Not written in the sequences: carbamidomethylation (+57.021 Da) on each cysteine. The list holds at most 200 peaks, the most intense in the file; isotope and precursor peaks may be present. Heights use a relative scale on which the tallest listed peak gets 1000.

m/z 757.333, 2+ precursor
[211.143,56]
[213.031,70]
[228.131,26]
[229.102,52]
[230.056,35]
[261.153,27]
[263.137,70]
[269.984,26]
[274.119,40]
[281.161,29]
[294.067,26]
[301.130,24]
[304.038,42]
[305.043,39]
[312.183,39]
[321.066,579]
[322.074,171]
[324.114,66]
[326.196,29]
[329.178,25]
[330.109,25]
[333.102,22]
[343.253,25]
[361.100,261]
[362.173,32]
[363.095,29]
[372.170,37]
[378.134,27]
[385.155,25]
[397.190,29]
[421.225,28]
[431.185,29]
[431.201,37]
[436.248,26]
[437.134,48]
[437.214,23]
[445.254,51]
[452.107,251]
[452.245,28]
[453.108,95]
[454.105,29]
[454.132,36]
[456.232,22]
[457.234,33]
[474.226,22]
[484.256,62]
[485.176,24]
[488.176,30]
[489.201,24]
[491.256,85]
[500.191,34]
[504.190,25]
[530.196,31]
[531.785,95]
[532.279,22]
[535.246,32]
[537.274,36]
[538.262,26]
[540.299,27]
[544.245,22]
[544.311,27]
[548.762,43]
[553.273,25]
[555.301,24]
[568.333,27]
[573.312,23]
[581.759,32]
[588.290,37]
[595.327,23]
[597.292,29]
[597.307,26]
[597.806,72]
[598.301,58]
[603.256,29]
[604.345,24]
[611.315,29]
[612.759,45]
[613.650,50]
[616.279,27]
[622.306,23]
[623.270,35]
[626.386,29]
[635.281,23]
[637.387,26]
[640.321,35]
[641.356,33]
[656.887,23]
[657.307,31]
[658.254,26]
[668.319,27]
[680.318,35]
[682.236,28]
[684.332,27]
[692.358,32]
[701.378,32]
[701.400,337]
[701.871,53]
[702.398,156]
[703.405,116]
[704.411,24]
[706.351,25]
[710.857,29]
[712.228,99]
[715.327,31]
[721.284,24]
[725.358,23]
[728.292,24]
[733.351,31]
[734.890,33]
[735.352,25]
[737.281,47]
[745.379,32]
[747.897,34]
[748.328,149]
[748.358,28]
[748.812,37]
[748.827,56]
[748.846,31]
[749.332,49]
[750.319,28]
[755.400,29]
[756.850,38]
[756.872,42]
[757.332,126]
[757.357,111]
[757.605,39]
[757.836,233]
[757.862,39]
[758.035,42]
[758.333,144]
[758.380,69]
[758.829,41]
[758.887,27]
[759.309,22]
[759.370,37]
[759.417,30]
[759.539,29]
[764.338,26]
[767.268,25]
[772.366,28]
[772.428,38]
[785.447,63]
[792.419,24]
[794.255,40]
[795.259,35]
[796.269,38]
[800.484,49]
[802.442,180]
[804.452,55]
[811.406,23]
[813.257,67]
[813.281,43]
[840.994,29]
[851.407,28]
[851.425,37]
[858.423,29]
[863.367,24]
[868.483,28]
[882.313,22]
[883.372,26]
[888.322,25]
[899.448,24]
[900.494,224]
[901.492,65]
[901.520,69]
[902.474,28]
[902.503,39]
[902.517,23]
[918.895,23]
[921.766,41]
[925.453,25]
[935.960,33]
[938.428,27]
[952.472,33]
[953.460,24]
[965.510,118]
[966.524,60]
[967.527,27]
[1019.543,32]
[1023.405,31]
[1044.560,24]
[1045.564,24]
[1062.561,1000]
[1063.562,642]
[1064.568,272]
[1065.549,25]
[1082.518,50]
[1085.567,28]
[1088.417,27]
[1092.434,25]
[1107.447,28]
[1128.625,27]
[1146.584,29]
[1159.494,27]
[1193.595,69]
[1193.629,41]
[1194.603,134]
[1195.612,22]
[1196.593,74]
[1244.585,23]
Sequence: CCMPYTPICIAK
Match confidence: 99%
Theoretical neutral mass: 1512.6597 Da; Backbone bonds with an ion: 7 of 11; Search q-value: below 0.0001; Protein: Xaa-Pro aminopeptidase 1 (XPNPEP1, Q9NQW7); Stretches of unproven order: C9-K12
Peak assignments:
m/z 211.14: int. PI
m/z 229.10: int. MP
m/z 274.12: int. IC
m/z 321.07: b2
m/z 362.17: int. PYT
m/z 452.11: b3
m/z 453.11: b3 isotope
m/z 484.26: int. PICI
m/z 491.26: y4
m/z 531.79: y9 2+
m/z 588.29: y10-H2O 2+
m/z 597.31: y10 2+
m/z 604.35: y5
m/z 668.32: y11-H2O 2+
m/z 701.40: y6
m/z 702.40: y6 isotope
m/z 703.41: y6 2nd isotope
m/z 704.41: y6 3rd isotope
m/z 712.23: b5
m/z 748.33: parent-H2O 2+
m/z 748.81: parent-NH3 2+
m/z 748.83: parent-H2O 2+ isotope
m/z 749.33: parent-H2O 2+ 2nd isotope
m/z 757.33: parent 2+
m/z 802.44: y7
m/z 813.28: b6
m/z 965.51: y8
m/z 1023.41: b8
m/z 1044.56: y9-H2O
m/z 1045.56: y9-H2O isotope
m/z 1062.56: y9
m/z 1063.56: y9 isotope
m/z 1064.57: y9 2nd isotope
m/z 1193.60: y10

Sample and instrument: Species sampled: Homo sapiens. The sample: material: esophagogastric junction tissue. Enzyme used for proteolysis: trypsin. MS/MS acquired on autoflex.